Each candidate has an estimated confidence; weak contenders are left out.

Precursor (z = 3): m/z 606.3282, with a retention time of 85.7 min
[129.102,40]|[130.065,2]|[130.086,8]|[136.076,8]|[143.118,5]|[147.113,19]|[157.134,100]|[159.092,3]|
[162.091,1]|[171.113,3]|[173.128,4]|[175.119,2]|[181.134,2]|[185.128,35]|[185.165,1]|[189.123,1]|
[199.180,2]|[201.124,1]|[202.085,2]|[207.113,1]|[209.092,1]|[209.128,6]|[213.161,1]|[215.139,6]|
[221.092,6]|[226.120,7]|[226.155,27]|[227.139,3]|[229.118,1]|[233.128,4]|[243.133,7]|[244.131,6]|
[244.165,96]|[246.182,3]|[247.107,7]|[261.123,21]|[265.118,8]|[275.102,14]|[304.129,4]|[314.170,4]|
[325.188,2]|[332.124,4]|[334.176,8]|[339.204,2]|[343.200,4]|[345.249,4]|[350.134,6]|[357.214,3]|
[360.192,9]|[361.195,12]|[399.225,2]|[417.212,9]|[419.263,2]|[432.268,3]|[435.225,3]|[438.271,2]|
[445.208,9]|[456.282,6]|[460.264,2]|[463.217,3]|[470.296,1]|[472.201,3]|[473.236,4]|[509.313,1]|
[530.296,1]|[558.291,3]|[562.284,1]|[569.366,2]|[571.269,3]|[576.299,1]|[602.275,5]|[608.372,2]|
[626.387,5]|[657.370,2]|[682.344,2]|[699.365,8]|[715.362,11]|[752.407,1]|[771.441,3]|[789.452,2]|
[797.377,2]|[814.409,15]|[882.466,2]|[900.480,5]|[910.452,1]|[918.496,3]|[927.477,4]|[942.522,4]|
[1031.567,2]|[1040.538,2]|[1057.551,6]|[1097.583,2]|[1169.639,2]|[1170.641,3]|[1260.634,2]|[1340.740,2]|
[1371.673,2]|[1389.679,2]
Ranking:
1. ALEYGLIDKVLENDPK 99%
Mods: none | Theoretical neutral mass: 1815.9618 Da | Precursor mass error: +0.5 ppm | Intensity explained: 66% | Protein: ATP-dependent Clp protease proteolytic subunit (clpP, A0A0B6AP00) | Protein positions: 180-195 | Neutral mass: 1815.963 Da | Residues whose order the peaks leave open: A1-L2, G5-L6, K9-V10, N13-D14
Marked peaks:
147.113  y(1) +K
244.165  y(2) +P
473.236  y(4) +ND
602.275  y(5) +E
715.362  y(6) +L
942.522  y(8) +KV
1057.551  y(9) +D
1170.641  y(10) +I
1340.740  y(12) +GL
752.407  y(13)^2 +Y
185.128  b(2) +AL
314.170  b(3) +E
129.102  y(1)-H2O
130.086  y(1)-NH3
226.155  y(2)-H2O
227.139  y(2)-NH3
157.134  a(2)
143.118  internal GL-CO
171.113  internal GL
185.165  internal VL-CO
201.124  internal ID-CO
213.161  internal VL
215.139  internal LE-CO
221.092  internal YG
229.118  internal ID
243.133  internal LE
244.131  internal DK
332.124  internal EYG-H2O
334.176  internal YGL
343.200  internal DKV
350.134  internal EYG
357.214  internal IDK
399.225  internal GLID
456.282  internal IDKV
463.217  internal LEYG
470.296  internal LIDK
472.201  internal LEND
136.076  imm. Y

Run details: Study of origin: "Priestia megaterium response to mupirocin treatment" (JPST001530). The sample was sourced from Priestia megaterium NBRC 15308 = ATCC 14581. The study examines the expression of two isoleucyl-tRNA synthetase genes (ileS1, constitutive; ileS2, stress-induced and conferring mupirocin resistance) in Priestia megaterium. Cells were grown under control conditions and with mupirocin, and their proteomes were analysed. Conditions of this sample: strain: NBRC 15308 (ATCC 14581). enzyme=trypsin. Mass spectrometer: Q Exactive.